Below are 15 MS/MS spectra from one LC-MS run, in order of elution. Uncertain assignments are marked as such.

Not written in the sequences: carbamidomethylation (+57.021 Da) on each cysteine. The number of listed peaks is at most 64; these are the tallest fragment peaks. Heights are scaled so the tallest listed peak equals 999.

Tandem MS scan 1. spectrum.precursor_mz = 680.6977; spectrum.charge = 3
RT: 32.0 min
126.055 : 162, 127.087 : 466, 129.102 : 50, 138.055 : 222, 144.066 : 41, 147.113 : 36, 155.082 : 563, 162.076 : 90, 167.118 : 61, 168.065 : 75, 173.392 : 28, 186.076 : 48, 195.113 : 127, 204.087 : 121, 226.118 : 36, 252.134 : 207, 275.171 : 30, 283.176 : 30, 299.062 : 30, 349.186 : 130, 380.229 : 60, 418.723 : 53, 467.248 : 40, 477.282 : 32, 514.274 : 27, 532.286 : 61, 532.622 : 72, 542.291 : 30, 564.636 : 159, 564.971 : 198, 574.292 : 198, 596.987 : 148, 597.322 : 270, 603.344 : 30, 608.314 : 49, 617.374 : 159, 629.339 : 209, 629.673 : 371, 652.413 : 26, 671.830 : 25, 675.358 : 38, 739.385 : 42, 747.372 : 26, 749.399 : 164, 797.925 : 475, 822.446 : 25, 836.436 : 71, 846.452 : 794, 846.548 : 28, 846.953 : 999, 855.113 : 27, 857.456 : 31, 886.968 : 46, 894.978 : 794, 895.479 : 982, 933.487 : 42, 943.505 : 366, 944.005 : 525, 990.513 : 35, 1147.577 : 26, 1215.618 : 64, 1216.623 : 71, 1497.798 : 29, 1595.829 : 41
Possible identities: no peptide assigned

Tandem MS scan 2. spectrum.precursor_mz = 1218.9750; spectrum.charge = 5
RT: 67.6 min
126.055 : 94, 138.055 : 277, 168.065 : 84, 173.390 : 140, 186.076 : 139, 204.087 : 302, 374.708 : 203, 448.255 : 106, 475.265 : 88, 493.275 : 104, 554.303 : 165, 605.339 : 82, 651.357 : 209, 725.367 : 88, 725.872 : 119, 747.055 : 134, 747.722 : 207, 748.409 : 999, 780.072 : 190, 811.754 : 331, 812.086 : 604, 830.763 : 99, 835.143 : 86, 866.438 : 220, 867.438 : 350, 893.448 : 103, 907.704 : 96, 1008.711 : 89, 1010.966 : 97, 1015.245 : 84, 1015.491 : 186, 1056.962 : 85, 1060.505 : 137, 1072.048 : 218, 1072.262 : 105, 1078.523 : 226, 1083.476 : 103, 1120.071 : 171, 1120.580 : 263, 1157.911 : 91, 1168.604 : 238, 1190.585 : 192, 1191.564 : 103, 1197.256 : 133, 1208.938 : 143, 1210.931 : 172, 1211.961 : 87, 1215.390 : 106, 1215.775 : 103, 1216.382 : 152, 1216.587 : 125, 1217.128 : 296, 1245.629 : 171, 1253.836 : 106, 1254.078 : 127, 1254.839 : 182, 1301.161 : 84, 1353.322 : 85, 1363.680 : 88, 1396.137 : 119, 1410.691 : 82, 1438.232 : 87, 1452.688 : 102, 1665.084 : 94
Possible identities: unassigned

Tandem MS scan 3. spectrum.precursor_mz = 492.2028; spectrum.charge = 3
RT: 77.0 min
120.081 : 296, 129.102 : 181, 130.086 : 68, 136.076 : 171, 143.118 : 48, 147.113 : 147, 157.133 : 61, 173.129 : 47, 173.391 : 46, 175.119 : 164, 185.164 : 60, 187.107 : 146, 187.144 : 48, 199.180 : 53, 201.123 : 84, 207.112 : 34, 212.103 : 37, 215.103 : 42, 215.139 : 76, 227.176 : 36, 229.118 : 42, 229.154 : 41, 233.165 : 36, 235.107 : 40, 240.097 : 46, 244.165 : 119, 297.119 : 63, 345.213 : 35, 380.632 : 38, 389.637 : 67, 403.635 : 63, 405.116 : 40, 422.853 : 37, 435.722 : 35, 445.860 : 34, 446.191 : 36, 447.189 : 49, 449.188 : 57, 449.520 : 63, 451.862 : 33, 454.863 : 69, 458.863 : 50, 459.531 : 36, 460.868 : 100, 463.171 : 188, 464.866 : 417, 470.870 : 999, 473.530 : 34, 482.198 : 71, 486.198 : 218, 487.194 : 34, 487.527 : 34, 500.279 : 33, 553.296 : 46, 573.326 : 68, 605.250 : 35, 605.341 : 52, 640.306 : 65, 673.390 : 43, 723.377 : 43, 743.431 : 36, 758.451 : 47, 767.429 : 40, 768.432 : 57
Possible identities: unknown

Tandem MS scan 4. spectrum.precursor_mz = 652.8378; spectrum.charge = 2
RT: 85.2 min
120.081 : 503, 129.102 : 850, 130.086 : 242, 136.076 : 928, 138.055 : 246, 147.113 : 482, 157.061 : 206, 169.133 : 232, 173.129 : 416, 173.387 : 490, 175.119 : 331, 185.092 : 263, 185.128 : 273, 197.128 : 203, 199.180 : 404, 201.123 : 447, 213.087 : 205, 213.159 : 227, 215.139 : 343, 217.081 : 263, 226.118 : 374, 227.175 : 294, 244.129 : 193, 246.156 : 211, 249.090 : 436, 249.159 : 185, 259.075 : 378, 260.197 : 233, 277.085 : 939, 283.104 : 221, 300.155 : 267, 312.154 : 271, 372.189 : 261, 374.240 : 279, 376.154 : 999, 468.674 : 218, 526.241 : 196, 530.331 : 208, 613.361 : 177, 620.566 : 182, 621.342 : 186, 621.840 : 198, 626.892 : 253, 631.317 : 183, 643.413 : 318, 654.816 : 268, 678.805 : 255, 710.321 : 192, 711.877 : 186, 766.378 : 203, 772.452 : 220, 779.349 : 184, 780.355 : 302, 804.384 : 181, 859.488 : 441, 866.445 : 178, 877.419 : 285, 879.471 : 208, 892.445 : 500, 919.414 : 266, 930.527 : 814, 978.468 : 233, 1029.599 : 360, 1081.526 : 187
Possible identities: unassigned

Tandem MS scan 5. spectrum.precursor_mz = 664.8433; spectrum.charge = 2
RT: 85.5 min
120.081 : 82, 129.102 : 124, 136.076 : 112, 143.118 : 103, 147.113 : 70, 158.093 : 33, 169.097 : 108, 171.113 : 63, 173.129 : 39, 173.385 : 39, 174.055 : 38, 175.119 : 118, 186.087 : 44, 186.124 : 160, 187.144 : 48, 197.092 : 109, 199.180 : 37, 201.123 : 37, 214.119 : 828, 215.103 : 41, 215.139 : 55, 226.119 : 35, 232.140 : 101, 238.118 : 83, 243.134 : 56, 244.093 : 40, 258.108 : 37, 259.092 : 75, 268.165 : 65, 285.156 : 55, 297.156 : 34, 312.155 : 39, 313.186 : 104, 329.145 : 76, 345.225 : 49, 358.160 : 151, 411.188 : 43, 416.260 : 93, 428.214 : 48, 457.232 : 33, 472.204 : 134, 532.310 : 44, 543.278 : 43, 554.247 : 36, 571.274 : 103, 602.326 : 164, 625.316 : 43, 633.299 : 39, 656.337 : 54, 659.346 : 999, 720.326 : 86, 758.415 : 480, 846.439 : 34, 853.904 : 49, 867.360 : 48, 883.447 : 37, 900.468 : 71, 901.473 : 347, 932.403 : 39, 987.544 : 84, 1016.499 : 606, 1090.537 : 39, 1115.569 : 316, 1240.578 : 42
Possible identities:
1) NVDELVEGLQGR: 80%
Explained peaks:
120.081 : 82 unassigned, 129.102 : 124 unassigned, 136.076 : 112 unassigned, 143.118 : 103 int. GL-CO, 147.113 : 70 unassigned, 158.093 : 33 y1-NH3, 169.097 : 108 unassigned, 171.113 : 63 int. GL, 173.129 : 39 unassigned, 173.385 : 39 unassigned, 174.055 : 38 unassigned, 175.119 : 118 y1, 186.087 : 44 int. QG, 186.124 : 160 a2, 187.144 : 48 unassigned, 197.092 : 109 b2-NH3, 199.180 : 37 unassigned, 201.123 : 37 unassigned, 214.119 : 828 b2, 215.103 : 41 int. VD, 215.139 : 55 int. EL-CO, 226.119 : 35 unassigned, 232.140 : 101 y2, 238.118 : 83 unassigned, 243.134 : 56 int. EL, 244.093 : 40 unassigned, 258.108 : 37 unassigned, 259.092 : 75 unassigned, 268.165 : 65 unassigned, 285.156 : 55 unassigned, 297.156 : 34 unassigned, 312.155 : 39 unassigned, 313.186 : 104 unassigned, 329.145 : 76 b3, 345.225 : 49 unassigned, 358.160 : 151 int. DEL, 411.188 : 43 unassigned, 416.260 : 93 unassigned, 428.214 : 48 int. EGLQ, 457.232 : 33 int. VDEL, 472.204 : 134 unassigned, 532.310 : 44 unassigned, 543.278 : 43 a5, 554.247 : 36 b5-NH3, 571.274 : 103 b5, 602.326 : 164 unassigned, 625.316 : 43 unassigned, 633.299 : 39 unassigned, 656.337 : 54 p-NH3(2+), 659.346 : 999 y6, 720.326 : 86 unassigned, 758.415 : 480 y7, 846.439 : 34 unassigned, 853.904 : 49 unassigned, 867.360 : 48 unassigned, 883.447 : 37 unassigned, 900.468 : 71 unassigned, 901.473 : 347 unassigned, 932.403 : 39 unassigned, 987.544 : 84 unassigned, 1016.499 : 606 unassigned, 1090.537 : 39 unassigned, 1115.569 : 316 y10, 1240.578 : 42 unassigned

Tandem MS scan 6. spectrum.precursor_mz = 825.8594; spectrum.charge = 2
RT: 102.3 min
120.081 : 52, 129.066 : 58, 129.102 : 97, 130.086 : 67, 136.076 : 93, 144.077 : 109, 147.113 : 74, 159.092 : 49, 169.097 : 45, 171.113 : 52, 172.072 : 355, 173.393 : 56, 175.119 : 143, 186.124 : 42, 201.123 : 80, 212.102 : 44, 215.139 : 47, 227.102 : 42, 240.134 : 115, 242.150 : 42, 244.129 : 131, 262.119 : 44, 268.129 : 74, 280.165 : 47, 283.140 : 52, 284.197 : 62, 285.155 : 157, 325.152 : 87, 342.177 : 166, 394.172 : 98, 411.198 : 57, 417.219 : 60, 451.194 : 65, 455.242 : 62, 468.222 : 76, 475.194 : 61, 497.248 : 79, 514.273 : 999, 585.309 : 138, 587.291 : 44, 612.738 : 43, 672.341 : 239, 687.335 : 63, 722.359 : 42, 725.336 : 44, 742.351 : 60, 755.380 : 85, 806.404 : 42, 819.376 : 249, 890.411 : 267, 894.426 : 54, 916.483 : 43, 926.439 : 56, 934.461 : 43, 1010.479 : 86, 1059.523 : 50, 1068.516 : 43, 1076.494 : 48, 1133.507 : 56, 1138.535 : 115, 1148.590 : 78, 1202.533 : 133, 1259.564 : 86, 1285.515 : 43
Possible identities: unidentified

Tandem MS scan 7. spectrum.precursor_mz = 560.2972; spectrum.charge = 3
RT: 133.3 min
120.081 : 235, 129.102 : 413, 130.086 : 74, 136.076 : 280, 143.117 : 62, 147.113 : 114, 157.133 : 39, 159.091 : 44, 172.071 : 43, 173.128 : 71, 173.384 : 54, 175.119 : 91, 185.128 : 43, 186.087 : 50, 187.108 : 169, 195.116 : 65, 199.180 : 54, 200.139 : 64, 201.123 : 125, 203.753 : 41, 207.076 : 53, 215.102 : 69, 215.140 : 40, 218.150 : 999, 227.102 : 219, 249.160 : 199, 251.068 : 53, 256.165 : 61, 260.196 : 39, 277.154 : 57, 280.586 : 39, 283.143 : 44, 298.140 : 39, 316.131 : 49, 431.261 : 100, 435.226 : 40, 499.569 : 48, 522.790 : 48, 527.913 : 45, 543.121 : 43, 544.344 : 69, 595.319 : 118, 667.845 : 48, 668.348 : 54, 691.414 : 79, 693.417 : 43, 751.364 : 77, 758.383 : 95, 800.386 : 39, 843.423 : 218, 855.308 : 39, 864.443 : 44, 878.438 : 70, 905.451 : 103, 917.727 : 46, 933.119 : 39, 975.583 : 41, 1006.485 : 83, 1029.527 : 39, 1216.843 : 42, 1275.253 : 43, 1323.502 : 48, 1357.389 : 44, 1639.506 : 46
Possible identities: no peptide assigned

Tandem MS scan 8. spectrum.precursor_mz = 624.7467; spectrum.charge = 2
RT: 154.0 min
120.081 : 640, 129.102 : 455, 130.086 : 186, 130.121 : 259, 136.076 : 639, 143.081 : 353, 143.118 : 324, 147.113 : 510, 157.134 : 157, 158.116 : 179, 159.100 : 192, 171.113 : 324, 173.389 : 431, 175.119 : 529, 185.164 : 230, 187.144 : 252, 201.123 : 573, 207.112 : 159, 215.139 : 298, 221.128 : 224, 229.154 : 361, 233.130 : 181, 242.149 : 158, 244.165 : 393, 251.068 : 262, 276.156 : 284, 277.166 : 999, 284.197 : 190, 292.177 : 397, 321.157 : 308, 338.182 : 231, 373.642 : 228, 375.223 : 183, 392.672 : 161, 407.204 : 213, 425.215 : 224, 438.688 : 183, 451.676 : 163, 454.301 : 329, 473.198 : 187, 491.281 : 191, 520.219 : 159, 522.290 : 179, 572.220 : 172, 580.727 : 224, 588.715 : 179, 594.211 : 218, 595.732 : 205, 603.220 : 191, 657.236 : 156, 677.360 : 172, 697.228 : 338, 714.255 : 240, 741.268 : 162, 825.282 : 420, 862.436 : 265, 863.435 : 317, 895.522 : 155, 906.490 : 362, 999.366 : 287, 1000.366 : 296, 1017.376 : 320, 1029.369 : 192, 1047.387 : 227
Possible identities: unassigned

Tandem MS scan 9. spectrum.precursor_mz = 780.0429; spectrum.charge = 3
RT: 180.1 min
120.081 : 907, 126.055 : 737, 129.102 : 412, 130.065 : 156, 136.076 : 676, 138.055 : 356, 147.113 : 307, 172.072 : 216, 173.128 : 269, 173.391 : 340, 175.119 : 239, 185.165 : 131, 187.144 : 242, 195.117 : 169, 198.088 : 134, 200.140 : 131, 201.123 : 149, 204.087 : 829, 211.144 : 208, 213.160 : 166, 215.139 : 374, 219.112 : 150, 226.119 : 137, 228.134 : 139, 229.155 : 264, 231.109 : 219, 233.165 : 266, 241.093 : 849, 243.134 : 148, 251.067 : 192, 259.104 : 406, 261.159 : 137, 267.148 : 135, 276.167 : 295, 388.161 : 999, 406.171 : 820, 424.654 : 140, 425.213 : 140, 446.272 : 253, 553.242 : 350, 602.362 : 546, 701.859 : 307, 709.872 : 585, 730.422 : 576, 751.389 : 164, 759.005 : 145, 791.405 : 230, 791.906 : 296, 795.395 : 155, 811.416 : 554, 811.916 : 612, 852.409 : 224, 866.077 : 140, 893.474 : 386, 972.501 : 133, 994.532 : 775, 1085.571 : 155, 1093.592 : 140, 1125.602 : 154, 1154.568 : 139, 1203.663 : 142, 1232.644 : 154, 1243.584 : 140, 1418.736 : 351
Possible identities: none found

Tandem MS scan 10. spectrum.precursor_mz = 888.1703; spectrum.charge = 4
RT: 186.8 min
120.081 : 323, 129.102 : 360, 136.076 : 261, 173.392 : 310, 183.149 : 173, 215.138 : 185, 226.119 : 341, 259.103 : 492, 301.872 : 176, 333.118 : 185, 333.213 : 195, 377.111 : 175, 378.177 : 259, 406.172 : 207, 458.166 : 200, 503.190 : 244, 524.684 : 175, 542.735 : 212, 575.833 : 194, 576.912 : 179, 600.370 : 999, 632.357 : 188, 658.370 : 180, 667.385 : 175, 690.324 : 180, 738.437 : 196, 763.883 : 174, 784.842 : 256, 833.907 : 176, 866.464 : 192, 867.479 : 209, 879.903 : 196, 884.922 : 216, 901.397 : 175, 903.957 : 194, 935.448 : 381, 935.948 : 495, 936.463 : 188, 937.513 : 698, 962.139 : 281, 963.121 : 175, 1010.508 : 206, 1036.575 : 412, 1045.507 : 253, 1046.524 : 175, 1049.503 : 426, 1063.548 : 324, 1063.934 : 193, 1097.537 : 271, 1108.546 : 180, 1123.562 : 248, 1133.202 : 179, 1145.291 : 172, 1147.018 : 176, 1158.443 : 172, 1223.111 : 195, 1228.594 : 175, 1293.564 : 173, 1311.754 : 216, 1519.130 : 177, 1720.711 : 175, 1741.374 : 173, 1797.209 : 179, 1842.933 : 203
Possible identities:
1) SGNFNFGAYHTLEEISQEM[Oxidation]DNLVAEHPGLVSK: 90%
Modifications: oxidation on M19; Precursor error: +0.1 ppm
Explained peaks:
120.081 : 323 imm F, 129.102 : 360 y1-H2O, 136.076 : 261 imm Y, 173.392 : 310 unassigned, 183.149 : 173 unassigned, 215.138 : 185 y4-NH3(2+), 226.119 : 341 unassigned, 259.103 : 492 b3, 301.872 : 176 unassigned, 333.118 : 185 unassigned, 333.213 : 195 y3, 377.111 : 175 int. M[Oxidation]DN, 378.177 : 259 a4, 406.172 : 207 b4, 458.166 : 200 unassigned, 503.190 : 244 b5-NH3, 524.684 : 175 unassigned, 542.735 : 212 unassigned, 575.833 : 194 unassigned, 576.912 : 179 unassigned, 600.370 : 999 y6, 632.357 : 188 y12(2+), 658.370 : 180 unassigned, 667.385 : 175 unassigned, 690.324 : 180 unassigned, 738.437 : 196 unassigned, 763.883 : 174 unassigned, 784.842 : 256 unassigned, 833.907 : 176 unassigned, 866.464 : 192 y8, 867.479 : 209 unassigned, 879.903 : 196 unassigned, 884.922 : 216 unassigned, 901.397 : 175 unassigned, 903.957 : 194 unassigned, 935.448 : 381 y17(2+), 935.948 : 495 y17(2+) 13C, 936.463 : 188 unassigned, 937.513 : 698 y9, 962.139 : 281 unassigned, 963.121 : 175 unassigned, 1010.508 : 206 unassigned, 1036.575 : 412 y10, 1045.507 : 253 unassigned, 1046.524 : 175 unassigned, 1049.503 : 426 unassigned, 1063.548 : 324 unassigned, 1063.934 : 193 unassigned, 1097.537 : 271 unassigned, 1108.546 : 180 unassigned, 1123.562 : 248 unassigned, 1133.202 : 179 unassigned, 1145.291 : 172 unassigned, 1147.018 : 176 unassigned, 1158.443 : 172 unassigned, 1223.111 : 195 unassigned, 1228.594 : 175 unassigned, 1293.564 : 173 unassigned, 1311.754 : 216 unassigned, 1519.130 : 177 unassigned, 1720.711 : 175 unassigned, 1741.374 : 173 unassigned, 1797.209 : 179 unassigned, 1842.933 : 203 unassigned

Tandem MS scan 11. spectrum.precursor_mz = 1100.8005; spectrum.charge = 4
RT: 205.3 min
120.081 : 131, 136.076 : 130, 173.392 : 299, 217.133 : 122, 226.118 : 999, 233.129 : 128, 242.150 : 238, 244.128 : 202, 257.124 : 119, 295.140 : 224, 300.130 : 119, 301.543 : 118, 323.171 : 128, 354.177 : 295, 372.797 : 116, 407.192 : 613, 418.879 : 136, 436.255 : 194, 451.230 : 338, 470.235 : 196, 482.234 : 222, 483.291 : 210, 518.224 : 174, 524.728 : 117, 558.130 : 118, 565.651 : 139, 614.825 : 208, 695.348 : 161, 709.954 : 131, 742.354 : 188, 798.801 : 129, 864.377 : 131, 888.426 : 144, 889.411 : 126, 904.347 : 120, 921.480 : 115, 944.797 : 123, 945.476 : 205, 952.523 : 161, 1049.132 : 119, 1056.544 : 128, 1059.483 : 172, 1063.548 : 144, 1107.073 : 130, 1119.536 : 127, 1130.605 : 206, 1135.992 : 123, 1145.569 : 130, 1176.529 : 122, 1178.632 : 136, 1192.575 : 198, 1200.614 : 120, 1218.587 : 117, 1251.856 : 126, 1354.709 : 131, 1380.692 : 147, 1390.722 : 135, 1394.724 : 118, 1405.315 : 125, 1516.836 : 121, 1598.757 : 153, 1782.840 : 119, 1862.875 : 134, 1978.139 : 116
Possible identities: no peptide assigned

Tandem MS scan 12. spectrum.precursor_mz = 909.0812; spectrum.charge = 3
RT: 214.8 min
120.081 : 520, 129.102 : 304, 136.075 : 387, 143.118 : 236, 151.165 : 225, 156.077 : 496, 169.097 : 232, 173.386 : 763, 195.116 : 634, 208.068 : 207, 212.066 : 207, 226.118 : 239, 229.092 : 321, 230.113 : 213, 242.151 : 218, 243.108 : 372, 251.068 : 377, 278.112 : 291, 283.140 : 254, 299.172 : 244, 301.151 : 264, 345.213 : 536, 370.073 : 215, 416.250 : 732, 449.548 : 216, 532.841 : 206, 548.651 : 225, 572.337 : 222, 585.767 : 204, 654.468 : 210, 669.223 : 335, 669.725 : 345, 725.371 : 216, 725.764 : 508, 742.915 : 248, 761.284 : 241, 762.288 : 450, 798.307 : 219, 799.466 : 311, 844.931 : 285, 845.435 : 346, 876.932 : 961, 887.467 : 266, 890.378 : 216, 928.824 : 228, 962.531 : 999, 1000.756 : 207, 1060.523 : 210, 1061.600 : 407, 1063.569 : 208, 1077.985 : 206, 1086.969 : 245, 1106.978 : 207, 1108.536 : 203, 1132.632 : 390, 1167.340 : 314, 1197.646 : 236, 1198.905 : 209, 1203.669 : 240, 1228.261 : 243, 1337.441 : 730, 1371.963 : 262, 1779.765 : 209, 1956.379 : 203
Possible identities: not identified

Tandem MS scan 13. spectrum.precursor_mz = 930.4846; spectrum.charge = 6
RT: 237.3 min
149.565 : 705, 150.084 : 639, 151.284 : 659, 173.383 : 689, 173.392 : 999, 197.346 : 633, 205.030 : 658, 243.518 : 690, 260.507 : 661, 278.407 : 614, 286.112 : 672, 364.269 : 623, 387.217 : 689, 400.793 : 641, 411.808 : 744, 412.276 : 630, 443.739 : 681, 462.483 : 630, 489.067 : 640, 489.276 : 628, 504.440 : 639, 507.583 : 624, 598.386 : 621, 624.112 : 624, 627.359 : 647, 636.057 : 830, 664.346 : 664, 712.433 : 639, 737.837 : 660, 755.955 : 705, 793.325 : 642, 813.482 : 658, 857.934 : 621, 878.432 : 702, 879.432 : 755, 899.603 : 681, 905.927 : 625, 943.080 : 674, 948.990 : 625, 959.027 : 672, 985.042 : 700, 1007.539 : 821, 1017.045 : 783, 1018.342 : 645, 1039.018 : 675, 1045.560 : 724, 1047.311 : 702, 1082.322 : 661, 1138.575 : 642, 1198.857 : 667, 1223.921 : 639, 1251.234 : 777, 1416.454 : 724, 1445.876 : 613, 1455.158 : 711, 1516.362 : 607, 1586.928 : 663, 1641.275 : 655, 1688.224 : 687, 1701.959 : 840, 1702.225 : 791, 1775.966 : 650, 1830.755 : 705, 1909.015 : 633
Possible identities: no reliable match

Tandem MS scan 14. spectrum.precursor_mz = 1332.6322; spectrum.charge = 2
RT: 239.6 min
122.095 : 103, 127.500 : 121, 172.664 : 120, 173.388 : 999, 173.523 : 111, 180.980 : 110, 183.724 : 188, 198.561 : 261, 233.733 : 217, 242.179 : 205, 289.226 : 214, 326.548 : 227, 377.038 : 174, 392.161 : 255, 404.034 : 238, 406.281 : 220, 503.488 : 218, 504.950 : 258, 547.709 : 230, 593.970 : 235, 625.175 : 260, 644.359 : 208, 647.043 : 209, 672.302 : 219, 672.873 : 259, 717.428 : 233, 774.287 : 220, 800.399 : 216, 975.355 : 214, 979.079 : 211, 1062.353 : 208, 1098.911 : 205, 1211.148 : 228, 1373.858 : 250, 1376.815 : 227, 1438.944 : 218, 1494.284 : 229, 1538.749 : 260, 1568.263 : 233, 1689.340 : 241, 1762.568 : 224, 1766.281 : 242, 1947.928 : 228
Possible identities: no peptide assigned

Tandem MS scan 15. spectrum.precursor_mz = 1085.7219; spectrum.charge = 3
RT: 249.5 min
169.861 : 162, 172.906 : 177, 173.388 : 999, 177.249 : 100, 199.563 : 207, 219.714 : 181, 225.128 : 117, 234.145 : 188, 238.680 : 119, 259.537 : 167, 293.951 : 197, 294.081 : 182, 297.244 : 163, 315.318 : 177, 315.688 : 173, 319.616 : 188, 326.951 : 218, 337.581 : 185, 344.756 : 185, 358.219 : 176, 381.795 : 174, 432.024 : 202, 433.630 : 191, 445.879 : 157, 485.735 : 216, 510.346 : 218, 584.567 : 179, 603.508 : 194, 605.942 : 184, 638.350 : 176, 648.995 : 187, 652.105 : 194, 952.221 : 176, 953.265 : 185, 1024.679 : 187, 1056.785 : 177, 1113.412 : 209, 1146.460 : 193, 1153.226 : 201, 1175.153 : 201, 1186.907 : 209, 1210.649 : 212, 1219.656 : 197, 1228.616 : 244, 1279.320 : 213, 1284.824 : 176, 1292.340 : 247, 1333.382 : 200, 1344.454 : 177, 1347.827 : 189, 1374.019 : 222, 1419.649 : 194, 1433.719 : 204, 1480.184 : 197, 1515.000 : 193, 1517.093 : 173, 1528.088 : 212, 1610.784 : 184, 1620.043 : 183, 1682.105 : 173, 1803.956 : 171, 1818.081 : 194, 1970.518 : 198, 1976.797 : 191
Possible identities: not identified

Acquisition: Label-free metaproteomics of stool microbes from healthy volunteers and ulcerative colitis patients, run in parallel with 16S rRNA sequencing, to find proteins differing between the groups. A subset of samples was also enriched with a biotinylated fluorophosphonate probe to profile active serine hydrolases. The sample: organism: human gut microbiota; material: fecal microbes (stool). Enzyme: trypsin. Fragmentation was carried out by HCD, with Orbitrap Fusion as the instrument.